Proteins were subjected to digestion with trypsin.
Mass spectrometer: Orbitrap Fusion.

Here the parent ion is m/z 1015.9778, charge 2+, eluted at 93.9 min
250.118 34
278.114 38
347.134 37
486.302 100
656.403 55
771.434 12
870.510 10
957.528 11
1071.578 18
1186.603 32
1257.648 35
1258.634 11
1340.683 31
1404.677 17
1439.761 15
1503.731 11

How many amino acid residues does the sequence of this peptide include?
18 amino acid residues.

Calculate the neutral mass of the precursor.
M = (m/z − 1.00728) × 2 = 2029.941 Da.

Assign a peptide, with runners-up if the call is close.
1) NYSYVM(+15.99)ADNSVDGLPLTR - very high

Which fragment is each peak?
a2 250.118
b2 278.114
b3-H2O 347.134
y4 486.302
y6 656.403
y7 771.434
y8 870.510
y9 957.528
y10 1071.578
y11 1186.603
y12 1257.648
y13-CH4SO 1340.683
y13 1404.677
y14 1503.731